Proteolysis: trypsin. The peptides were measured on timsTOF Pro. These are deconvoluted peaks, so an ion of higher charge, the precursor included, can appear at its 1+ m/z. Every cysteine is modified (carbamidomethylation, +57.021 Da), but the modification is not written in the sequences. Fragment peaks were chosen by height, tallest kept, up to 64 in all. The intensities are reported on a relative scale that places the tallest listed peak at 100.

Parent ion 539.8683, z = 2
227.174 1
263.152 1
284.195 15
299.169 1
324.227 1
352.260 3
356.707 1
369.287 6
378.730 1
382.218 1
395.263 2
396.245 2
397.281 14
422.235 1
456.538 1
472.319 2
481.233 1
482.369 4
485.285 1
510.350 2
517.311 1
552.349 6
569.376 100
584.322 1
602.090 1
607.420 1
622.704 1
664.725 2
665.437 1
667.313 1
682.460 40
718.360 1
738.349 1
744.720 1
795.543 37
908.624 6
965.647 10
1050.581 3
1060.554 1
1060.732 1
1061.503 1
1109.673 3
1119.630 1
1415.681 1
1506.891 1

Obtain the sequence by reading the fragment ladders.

With a charge of 2+, the precursor at m/z 539.8683 amounts to 1077.722 Da as a neutral molecule.

Take water plus a proton (19.018) as the start and read the y series from the C-terminus:
y(n) 472.319: +453.301 = an unread stretch
y(n) 569.376: +97.057 = P
y(n) 682.460: +113.084 = L/I
y(n) 795.543: +113.083 = L/I
y(n) 908.624: +113.081 = L/I
y(n) 965.647: +57.023 = G
From the last y ion to the whole peptide (MH+): 113.08 = L/I

b ladder from the N-terminus, baseline proton = 1.007:
b(n) 284.195: +283.188 = an unread stretch
b(n) 397.281: +113.086 = L/I
b(n) 607.420: +210.139 = a gap consistent with L/I + P
Going from the last b ion to the whole peptide (MH+ minus water): 453.30 = an unread stretch

What the steps support is LGLLLP<gap 453.301>; they leave the rest open. L = Leu or Ile.

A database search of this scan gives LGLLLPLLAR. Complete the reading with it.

453.301 Da is LLAR, whose residues add up to 453.306.
The whole peptide comes to 1077.727 Da, against 1077.722 measured.

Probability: 99%
Labelled peaks: 569.376 (y5); 682.460 (y6); 795.543 (y7); 284.195 (b3); 397.281 (b4); 965.647 (y9); 908.624 (y8); 552.349 (y5-NH3); 369.287 (a4); 472.319 (y4); 395.263 (int(PLLA)); 665.437 (y6-NH3); 324.227 (int(LLP)); 607.420 (b6); 227.174 (int(LL))